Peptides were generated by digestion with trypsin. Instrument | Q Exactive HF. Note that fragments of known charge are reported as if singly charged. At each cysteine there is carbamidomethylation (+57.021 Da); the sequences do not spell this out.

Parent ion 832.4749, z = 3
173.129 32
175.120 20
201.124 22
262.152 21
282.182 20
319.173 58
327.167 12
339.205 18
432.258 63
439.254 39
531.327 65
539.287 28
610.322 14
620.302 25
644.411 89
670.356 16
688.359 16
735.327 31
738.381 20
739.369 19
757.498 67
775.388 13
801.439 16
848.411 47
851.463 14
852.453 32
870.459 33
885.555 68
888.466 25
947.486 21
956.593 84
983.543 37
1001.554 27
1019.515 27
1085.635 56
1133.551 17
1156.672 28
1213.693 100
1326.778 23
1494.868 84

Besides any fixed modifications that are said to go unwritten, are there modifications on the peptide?
No, none to report.

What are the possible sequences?
SLSGLTDTLLPALGAEAQLLVLGSR, confident

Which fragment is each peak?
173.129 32 a2
175.120 20 y1
201.124 22 b2
262.152 21 y2
282.182 20 internal LPA
319.173 58 y3
327.167 12 b4-H2O
339.205 18 internal PALG
432.258 63 y4
439.254 39 none
531.327 65 y5
539.287 28 internal PALGAE
610.322 14 none
620.302 25 none
644.411 89 y6
670.356 16 none
688.359 16 none
735.327 31 none
738.381 20 none
739.369 19 none
757.498 67 y7
775.388 13 b8
801.439 16 none
848.411 47 none
851.463 14 none
852.453 32 none
870.459 33 b9-H2O
885.555 68 y8
888.466 25 b9
947.486 21 none
956.593 84 y9
983.543 37 b10-H2O
1001.554 27 b10
1019.515 27 none
1085.635 56 y10
1133.551 17 none
1156.672 28 y11
1213.693 100 y12
1326.778 23 y13
1494.868 84 y15

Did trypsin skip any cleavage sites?
None present.

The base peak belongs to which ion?
The annotation at m/z 1213.693 is y12, which stands for the last 12 residues (GAEAQLLVLGSR), charge 1+.

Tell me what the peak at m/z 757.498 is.
The peak at m/z 757.498 belongs to y7, i.e. the last 7 residues (LLVLGSR), charge 1+.

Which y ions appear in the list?
y1, y2, y3, y4, y5, y6, y7, y8, y9, y10, y11, y12, y13 and y15.